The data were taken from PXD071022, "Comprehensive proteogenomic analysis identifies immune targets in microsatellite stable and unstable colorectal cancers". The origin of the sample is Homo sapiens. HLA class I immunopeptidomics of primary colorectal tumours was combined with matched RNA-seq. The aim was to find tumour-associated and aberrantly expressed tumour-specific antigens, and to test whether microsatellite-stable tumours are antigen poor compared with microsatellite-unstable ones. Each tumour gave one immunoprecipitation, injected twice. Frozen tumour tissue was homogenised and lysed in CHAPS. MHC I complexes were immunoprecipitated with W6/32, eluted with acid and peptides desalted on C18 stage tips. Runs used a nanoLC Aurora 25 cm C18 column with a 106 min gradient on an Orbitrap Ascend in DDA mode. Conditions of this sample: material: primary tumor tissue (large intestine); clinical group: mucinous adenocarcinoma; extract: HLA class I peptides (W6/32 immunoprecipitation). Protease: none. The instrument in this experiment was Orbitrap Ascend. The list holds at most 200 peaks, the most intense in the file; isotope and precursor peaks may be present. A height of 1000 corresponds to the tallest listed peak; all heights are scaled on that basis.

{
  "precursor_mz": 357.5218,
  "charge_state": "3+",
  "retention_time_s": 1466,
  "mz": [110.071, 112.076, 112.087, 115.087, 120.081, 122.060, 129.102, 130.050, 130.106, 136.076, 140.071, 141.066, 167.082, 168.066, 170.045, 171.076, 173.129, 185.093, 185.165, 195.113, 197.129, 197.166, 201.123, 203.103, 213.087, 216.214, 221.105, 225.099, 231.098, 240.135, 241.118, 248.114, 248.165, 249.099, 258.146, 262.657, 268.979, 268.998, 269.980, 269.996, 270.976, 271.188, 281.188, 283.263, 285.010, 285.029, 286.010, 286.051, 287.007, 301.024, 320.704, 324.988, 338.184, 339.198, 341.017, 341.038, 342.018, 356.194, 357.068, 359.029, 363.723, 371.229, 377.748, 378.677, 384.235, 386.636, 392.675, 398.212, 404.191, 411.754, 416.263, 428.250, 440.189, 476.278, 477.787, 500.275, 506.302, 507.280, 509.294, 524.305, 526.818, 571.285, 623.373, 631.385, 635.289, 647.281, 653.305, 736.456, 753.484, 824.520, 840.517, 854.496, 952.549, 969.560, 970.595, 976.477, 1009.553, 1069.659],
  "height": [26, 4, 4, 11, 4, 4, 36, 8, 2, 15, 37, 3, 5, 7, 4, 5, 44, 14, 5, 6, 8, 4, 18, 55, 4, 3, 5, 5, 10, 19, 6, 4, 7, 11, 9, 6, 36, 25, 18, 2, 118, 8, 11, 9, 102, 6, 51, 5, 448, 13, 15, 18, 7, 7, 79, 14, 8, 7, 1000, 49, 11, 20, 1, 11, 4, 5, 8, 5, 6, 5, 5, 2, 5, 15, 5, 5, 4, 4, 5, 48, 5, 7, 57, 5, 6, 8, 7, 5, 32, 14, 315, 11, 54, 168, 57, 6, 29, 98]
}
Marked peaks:
| m/z | ion |
|---|---|
| 571.285 | y(5) |
| 258.146 | b(2) +KE |
| 371.229 | b(3) +L |
| 500.275 | b(4) +E |
| 201.123 | y(2)-H2O |
| 338.184 | y(3)-H2O |
| 240.135 | b(2)-H2O |
| 241.118 | b(2)-NH3 |
| 110.071 | imm. H |
Ranked matches:
1. KELESQHSI (prob. 0.90)
Formula: C45H75N13O17
Mass error: +3.0 ppm
Explained intensity: 3%
From protein: GRIP and coiled-coil domain-containing protein 2 (GCC2, Q8IWJ2)